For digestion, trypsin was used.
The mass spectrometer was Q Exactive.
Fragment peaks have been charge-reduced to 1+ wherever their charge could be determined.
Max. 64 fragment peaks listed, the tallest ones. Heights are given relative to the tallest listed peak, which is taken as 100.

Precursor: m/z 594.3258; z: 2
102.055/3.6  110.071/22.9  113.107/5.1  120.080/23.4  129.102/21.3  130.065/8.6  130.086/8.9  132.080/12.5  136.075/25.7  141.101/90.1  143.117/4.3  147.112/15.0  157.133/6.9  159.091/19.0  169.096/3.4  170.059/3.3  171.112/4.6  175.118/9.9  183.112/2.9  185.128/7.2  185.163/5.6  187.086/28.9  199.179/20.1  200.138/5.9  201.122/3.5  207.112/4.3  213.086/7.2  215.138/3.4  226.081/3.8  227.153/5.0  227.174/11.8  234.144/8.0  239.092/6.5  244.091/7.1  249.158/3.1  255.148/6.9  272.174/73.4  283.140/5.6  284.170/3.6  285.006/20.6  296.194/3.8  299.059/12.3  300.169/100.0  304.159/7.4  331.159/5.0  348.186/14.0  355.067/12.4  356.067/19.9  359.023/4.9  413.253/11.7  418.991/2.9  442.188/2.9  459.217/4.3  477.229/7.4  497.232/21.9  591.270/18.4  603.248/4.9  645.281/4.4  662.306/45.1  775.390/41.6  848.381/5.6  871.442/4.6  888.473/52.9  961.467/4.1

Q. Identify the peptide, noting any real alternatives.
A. LWLIANENSK
Confidence: near certain, 99%

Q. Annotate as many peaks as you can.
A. 147.112 y1 | 234.144 y2 | 348.186 y3 | 477.229 y4 | 591.270 y5 | 662.306 y6 | 775.390 y7 | 888.473 y8 | 300.169 b2 | 413.253 b3 | 129.102 y1-H2O | 130.086 y1-NH3 | 331.159 y3-NH3 | 459.217 y4-H2O | 645.281 y6-NH3 | 871.442 y8-NH3 | 272.174 a2 | 157.133 int(IA-CO) | 185.128 int(IA) | 199.179 int(LI-CO) | 226.081 int(NE-H2O) | 227.174 int(LI) | 244.091 int(NE) | 102.055 imm E | 159.091 imm W

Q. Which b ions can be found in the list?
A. b2 and b3.